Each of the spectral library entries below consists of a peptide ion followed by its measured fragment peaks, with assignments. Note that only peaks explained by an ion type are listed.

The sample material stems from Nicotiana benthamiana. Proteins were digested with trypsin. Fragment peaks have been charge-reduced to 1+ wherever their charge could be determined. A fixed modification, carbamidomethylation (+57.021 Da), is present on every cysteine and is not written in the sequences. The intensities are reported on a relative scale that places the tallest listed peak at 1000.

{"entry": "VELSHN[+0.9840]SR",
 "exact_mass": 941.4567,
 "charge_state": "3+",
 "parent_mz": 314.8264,
 "peak_list": [[102.055,167,"Imm-E"],[110.071,263,"Imm-H"],[175.119,774,"y1"],[201.123,357,"a2"],[211.108,138,"b2-H2O"],[257.622,513,"y4++"],[262.151,623,"y2"],[377.177,464,"y3"],[601.268,1000,"y5"],[714.353,310,"y6"],[825.383,595,"y7-H2O"]]}
Assignment confidence: secure